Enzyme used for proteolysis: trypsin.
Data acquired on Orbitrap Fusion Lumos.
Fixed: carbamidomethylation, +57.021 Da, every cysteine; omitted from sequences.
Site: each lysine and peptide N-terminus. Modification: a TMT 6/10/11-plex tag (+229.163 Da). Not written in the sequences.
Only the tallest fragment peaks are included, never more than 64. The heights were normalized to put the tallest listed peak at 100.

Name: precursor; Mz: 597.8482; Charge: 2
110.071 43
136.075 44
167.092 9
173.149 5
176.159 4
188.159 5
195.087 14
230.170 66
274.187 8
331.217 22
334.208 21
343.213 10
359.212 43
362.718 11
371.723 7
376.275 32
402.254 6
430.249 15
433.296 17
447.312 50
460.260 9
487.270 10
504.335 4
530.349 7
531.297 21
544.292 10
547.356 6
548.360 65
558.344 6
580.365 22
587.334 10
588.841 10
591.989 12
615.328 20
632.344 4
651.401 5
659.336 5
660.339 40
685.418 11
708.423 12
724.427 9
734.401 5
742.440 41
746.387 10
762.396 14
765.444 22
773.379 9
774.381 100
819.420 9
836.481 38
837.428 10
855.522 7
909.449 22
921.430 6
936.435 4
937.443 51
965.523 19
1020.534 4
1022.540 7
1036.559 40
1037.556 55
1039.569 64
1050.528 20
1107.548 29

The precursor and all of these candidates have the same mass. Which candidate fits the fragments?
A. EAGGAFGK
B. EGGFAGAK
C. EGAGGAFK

Choose A, EAGGAFGK. The number of matched b and y ions is 14 for A, 6 for B and 8 for C.

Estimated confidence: 0.99
Peak labels: {"376.275": "y1+", "433.296": "y2+", "580.365": "y3+", "651.401": "y4+", "708.423": "y5+", "765.444": "y6+", "836.481": "y7+", "359.212": "b1+", "430.249": "b2+", "487.270": "b3+", "544.292": "b4+", "615.328": "b5+", "762.396": "b6+", "819.420": "b7+", "331.217": "a1+", "402.254": "a2+", "587.334": "a5+", "734.401": "a6+", "588.841": "prec-H2O++", "230.170": "cleaved tag"}